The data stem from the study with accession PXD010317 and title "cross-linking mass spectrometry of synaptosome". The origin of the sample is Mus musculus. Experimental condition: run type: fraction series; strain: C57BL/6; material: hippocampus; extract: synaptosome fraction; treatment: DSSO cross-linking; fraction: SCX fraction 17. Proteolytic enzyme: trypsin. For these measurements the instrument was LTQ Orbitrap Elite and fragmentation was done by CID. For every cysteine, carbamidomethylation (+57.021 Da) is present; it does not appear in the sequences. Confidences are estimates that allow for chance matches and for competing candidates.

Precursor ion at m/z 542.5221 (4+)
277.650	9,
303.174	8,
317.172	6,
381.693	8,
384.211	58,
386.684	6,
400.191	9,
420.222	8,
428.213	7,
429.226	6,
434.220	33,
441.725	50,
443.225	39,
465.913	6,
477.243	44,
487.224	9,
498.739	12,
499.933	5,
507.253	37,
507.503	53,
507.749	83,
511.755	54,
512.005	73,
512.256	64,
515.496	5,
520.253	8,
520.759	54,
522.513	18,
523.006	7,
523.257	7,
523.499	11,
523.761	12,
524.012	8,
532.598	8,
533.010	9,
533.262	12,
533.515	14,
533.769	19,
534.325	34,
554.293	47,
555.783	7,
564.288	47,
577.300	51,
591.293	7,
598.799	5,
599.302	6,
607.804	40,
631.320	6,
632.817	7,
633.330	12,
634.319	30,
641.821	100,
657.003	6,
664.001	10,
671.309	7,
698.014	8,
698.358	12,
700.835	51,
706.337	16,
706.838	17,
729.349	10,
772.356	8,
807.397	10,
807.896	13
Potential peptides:
#1 RQEGAETLELSADGRPVTTH - 0.99
Molecular formula: C89H147N29O34
Theoretical neutral mass: 2166.0665 Da
Cleavages seen: 10 of 19
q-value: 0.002
Protein's organism: Mus musculus
Peptide ends: one end was not made by the enzyme
Stretches of unproven order: R1-E6, P16-H20
Fragment ions: y5++ (277.650) | y7++ (384.211) | b7++ (386.684) | internal-ADGR (400.191) | y12+++ (428.213) | b8-H2O++ (434.220) | y8++ (441.725) | b8++ (443.225) | y13+++ (465.913) | y9++ (477.243) | b9-H2O++ (498.739) | b9++ (507.749) | y10-H2O++ (511.755) | y10-H2O++ iso1 (512.256) | y10++ (520.759) | y5 (554.293) | b10++ (564.288) | y11++ (577.300) | b11-H2O++ (598.799) | b11-H2O++ iso1 (599.302) | b11++ (607.804) | y12-H2O++ (632.817) | b12-H2O++ (634.319) | y12++ (641.821) | b6 (671.309) | y13++ (698.358) | b13++ (700.835) | b14++ (729.349) | b7 (772.356) | b15++ (807.397) | b15++ iso1 (807.896)